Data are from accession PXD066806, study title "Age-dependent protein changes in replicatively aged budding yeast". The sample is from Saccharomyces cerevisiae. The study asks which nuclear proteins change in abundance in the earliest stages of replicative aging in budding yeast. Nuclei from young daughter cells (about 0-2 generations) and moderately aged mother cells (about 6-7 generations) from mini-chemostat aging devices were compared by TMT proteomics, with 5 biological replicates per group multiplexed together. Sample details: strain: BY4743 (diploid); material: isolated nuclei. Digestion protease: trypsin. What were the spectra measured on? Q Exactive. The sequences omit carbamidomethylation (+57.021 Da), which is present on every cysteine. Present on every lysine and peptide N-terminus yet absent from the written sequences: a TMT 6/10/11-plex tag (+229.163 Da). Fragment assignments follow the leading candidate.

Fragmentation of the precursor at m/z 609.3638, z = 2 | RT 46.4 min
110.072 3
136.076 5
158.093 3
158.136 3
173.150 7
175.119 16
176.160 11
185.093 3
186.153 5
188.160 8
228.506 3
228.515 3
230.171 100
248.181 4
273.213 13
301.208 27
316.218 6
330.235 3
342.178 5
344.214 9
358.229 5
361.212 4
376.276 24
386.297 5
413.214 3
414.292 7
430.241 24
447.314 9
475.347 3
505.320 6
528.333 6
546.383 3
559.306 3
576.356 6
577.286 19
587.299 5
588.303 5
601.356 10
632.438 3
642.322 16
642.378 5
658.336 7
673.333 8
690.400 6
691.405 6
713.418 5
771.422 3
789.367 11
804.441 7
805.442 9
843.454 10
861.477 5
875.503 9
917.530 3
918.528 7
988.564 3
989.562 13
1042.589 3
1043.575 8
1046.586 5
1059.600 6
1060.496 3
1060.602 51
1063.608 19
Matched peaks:
376.276 → y1 +K
505.320 → y2 +E
576.356 → y3 +A
690.400 → y4 +N
804.441 → y5 +N
917.530 → y6 +I
301.208 → b1 +A
414.292 → b2 +I
528.333 → b3 +N
642.378 → b4 +N
713.418 → b5 +A
273.213 → a1
386.297 → a2
230.171 → whole tag
Possible peptides:
#1 AINNAEK 0.99
PTMs: only the fixed ones
Formula: C47[13C]8H94N12[15N]2O16
Calculated monoisotopic mass: 1216.7181 Da
Bond coverage: 6 of 6
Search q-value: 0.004
Measured neutral mass: 1216.713 Da
Cleavage: one end was not made by the enzyme
Order taken from the database: none